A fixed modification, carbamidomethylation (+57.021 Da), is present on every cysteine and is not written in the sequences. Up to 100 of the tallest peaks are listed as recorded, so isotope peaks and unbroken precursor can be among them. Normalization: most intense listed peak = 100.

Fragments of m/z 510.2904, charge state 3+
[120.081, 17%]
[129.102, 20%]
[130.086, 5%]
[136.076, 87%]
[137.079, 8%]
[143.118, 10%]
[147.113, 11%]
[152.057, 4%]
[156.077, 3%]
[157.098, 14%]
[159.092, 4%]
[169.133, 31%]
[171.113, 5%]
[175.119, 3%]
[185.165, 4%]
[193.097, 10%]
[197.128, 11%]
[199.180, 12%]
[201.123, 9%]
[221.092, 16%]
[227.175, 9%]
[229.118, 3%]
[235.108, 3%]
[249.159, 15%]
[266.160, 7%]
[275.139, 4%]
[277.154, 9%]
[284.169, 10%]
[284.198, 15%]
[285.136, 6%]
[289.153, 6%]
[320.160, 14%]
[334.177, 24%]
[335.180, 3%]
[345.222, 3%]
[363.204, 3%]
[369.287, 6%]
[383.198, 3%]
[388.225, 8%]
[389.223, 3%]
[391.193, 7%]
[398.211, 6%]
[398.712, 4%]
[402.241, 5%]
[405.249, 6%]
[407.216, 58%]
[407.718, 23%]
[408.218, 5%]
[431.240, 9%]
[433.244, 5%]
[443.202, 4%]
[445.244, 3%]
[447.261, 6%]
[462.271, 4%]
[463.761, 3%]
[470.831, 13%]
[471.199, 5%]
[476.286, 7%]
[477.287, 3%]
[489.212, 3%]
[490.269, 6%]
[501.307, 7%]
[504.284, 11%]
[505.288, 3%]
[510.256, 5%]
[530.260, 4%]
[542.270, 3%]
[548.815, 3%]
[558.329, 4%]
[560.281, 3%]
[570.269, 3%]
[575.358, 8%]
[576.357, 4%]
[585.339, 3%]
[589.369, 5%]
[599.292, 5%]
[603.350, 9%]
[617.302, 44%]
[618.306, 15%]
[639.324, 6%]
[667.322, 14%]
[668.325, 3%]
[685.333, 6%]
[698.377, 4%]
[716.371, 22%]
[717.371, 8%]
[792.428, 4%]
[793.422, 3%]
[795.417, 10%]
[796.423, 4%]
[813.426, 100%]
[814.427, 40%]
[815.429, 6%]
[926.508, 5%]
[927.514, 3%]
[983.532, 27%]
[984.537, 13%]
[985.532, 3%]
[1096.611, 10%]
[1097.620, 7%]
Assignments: y1 at 147.113, y2 at 284.169, y3 at 431.240, y4 at 560.281, y5 at 617.302, y6 at 716.371, y7 at 813.426, y7^2+ at 407.216, y8 at 926.508, y8^2+ at 463.761, y9 at 983.532, y10 at 1096.611, y10^2+ at 548.815, b2 at 157.098, b3 at 320.160, b4 at 433.244, b6 at 603.350, y1-NH3 at 130.086, y2-H2O at 266.160, y4-H2O at 542.270, y5-H2O at 599.292, y7-H2O at 795.417, y7-H2O^2+ at 398.211, b6-H2O at 585.339, a2 at 129.102, a4 at 405.249, a6 at 575.358, parent-H2O^3+ at 504.284, int(LG-CO) at 143.118, int(PV-CO) at 169.133, int(LG) at 171.113, int(GY-CO) at 193.097, int(PV) at 197.128, int(LL-CO) at 199.180, int(GY) at 221.092, int(LL) at 227.175, int(YL-CO) at 249.159, int(YL) at 277.154, int(LLG) at 284.198, int(FH) at 285.136, int(GYL) at 334.177, int(GYLL) at 447.261, int(GEFH) at 471.199, int(PVGEF) at 530.260, int(PVGEFH) at 667.322, Imm-F at 120.081, Imm-Y at 136.076, Imm-Y M+1 at 137.079, int(GYL) M+1 at 335.180, y7-H2O^2+ M+1 at 398.712, y7^2+ M+1 at 407.718, y7^2+ M+2 at 408.218, a6 M+1 at 576.357, y5 M+1 at 618.306, int(PVGEFH) M+1 at 668.325, y6 M+1 at 717.371, y7-H2O M+1 at 796.423, y7 M+1 at 814.427, y7 M+2 at 815.429, y8 M+1 at 927.514, y9 M+1 at 984.537, y9 M+2 at 985.532, y10 M+1 at 1097.620
Leading candidate: VGYLLGIPVGEFHK
Assignment confidence: 99%
PTMs: none; Monoisotopic mass: 1527.8449 Da; Mass error: +2.9 ppm; Intensity explained: 84%; Bonds covered: 12 of 13; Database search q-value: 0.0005

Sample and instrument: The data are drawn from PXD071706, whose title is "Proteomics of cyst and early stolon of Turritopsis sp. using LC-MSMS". Sample details: organism: Turritopsis sp; material: cyst; treatment: mechanical injury. The peptides come from proteins digested with trypsin. The peptide ions were fragmented by HCD; the mass spectrometer was LTQ Orbitrap.